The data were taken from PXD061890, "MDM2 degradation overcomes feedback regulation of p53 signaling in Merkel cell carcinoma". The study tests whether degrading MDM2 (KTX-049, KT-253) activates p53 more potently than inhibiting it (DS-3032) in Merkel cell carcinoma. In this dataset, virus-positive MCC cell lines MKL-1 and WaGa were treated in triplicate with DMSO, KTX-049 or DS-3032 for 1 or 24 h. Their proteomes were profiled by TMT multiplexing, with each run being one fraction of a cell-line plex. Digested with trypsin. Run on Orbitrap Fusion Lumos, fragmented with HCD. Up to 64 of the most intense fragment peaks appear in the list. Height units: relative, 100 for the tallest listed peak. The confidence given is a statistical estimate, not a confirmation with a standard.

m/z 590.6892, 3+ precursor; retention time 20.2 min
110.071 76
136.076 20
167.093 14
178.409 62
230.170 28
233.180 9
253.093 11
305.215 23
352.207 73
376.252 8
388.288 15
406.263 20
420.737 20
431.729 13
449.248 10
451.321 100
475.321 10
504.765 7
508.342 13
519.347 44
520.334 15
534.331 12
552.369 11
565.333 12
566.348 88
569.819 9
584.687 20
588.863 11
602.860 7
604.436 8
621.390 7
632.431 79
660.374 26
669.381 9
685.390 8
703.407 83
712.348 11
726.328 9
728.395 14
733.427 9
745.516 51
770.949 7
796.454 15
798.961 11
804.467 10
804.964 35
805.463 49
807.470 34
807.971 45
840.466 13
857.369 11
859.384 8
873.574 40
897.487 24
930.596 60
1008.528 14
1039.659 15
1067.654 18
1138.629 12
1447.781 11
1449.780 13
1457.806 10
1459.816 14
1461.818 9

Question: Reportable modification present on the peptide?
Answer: Yes, modified as follows: a TMTpro tag on the N-terminus and a TMTpro tag on K10.

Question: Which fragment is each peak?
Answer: 451.321 y(1); 566.348 y(2); 703.407 y(3); 632.431 b(3); 110.071 imm H; 352.207 y(3)²⁺; 930.596 b(6); 745.516 b(4); 519.347 b(2); 873.574 b(5); 660.374 b(9)²⁺; 897.487 y(5); 305.215 intact tag; 406.263 b(1); 420.737 y(4)²⁺; 584.687 precursor-H2O³⁺; 1067.654 b(7); 1039.659 a(7); 1008.528 y(6)-NH3; 840.466 y(4); 1138.629 y(7); 534.331 b(7)²⁺; 253.093 internal HD; 449.248 y(5)²⁺; 569.819 y(7)²⁺; 604.436 a(3); 685.390 y(3)-H2O; 504.765 y(6)-NH3²⁺; 602.860 b(8)²⁺

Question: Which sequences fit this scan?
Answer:
1. [+304.2071]-TLLLQGHHDK[+304.2071] | 99%

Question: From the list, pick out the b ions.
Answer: b1, b2, b3, b4, b5, b6, b7, b8 and b9.

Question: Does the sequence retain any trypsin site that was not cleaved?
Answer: No, none.